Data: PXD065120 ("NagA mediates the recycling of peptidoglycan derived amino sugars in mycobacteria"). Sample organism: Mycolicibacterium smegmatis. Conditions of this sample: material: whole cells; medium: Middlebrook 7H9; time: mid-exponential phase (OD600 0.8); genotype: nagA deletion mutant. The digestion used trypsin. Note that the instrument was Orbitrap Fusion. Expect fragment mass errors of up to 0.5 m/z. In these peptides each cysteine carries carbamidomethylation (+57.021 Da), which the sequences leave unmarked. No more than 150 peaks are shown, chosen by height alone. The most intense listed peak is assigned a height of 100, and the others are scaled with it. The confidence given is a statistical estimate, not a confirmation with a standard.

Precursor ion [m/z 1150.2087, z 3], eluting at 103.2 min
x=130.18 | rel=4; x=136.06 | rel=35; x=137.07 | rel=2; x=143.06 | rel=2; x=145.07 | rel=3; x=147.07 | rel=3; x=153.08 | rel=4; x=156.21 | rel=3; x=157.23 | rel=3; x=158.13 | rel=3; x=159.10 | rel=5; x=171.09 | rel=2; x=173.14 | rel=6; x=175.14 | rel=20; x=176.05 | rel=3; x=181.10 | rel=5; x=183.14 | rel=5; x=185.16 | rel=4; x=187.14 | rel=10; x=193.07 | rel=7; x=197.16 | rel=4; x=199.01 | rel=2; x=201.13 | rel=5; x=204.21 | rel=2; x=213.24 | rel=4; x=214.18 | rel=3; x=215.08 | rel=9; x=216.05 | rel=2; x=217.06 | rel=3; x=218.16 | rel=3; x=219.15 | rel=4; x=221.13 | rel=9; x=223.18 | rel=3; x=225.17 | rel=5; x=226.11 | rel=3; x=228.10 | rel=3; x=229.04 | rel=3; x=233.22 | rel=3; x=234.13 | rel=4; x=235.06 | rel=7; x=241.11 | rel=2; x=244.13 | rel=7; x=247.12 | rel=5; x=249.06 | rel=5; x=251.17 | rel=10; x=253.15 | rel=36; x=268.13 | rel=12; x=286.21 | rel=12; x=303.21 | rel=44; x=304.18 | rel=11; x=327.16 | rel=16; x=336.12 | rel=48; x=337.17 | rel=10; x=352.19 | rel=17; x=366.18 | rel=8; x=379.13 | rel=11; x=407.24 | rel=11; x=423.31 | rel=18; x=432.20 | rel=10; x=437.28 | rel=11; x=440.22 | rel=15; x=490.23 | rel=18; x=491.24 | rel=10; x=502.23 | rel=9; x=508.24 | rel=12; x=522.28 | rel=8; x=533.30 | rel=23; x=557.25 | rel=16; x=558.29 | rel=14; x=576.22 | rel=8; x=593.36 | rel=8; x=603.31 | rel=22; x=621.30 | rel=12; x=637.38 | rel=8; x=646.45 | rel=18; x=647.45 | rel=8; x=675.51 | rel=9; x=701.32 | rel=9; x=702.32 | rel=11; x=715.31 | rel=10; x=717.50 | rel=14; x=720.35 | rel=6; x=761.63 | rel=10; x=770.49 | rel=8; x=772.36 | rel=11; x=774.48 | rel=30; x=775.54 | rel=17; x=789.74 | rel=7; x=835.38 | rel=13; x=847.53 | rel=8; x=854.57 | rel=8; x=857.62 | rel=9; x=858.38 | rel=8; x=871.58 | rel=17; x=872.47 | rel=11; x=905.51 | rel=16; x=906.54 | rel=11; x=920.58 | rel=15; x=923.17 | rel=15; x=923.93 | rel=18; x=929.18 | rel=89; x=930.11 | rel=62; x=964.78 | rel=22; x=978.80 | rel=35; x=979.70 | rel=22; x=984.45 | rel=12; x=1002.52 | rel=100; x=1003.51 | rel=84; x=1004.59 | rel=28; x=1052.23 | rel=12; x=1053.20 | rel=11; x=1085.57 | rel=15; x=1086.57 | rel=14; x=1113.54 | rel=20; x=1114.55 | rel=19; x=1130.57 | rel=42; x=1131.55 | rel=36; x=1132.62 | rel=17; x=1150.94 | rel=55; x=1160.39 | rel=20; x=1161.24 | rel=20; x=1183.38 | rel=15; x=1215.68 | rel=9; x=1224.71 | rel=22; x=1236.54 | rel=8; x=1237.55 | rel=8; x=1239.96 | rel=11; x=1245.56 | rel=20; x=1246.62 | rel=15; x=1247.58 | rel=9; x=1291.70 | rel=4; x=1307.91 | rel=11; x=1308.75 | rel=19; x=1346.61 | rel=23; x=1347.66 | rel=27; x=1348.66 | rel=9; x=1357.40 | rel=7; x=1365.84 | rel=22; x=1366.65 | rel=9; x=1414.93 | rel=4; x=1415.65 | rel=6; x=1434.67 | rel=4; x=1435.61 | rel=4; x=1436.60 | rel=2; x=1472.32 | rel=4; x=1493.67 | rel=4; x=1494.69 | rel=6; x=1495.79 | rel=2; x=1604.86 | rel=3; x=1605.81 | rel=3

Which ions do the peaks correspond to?
y1+ 175.14
y2+ 303.21
y3+ 432.20
y4+ 533.30
y5+ 646.45
y6+ 717.50
y7+ 774.48
y8+ 905.51
y9+ 1002.52
y10+ 1130.57
y11+ 1245.56
y12+ 1346.61
y13+ 1493.67
y15++ 854.57
y16++ 923.17
y23++ 1307.91
y25++ 1414.93
b2+ 221.13
b3+ 336.12
b4+ 407.24
b5+ 508.24
b6+ 621.30
b7+ 720.35
b8+ 835.38
b10+ 1085.57
b13+ 1434.67
b15+ 1604.86
b16++ 871.58
b17++ 929.18
b18++ 978.80
b19++ 1052.23
b21++ 1160.39
y1-NH3+ 158.13
y2-NH3+ 286.21
y10-NH3+ 1113.54
b5-H2O+ 490.23
b6-H2O+ 603.31
b7-H2O+ 702.32
a2+ 193.07
a4+ 379.13
immonium Y 136.06
y5+ 13C 647.45
y7+ 13C 775.54
y8+ 13C 906.54
y10+ 13C 1131.55
y11+ 13C 1246.62
b13+ 13C 1435.61

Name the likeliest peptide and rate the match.
YGDATLVDHLAYDGLHDVFTDQPMGALTEQR
Confidence: 0.99

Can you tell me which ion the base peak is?
That peak, m/z 1002.52, is y9+: the last 9 residues (PMGALTEQR), charge 1+.